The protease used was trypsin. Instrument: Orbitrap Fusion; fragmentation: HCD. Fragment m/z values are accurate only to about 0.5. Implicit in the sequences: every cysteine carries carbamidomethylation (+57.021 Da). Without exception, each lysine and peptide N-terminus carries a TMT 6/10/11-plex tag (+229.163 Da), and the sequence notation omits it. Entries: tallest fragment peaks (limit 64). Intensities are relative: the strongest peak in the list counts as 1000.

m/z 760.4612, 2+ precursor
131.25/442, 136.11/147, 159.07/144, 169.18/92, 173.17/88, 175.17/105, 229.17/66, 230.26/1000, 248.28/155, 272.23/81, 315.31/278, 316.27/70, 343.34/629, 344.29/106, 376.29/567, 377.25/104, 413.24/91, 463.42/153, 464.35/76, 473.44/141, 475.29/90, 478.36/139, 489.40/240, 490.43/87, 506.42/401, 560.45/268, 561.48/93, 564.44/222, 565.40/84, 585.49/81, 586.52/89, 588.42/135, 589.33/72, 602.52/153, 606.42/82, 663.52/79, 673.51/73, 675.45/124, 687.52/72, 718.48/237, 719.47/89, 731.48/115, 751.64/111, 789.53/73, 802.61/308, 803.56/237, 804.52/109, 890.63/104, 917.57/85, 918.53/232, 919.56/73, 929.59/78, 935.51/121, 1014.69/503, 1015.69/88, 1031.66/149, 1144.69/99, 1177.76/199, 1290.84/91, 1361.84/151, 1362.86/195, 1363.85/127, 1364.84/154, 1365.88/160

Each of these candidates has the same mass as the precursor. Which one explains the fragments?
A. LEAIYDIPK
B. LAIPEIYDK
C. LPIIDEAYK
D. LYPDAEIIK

D.

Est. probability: 99%
Annotation:
Y immonium 136.11
a1 315.31
b1 343.34
y1 376.29
y1 13C 377.25
a2 478.36
y2 489.40
y2 13C 490.43
b2 506.42
y3-NH3 or b3-H2O 585.49
y3 602.52
b4 718.48
b4 13C 719.47
y4 731.48
precursor-H2O^2+ 751.64
b5 789.53
y5 802.61
y6 917.57
b6 918.53
b6 13C 919.56
y7 1014.69
y7 13C 1015.69
b7 1031.66
b8 1144.69
y8 1177.76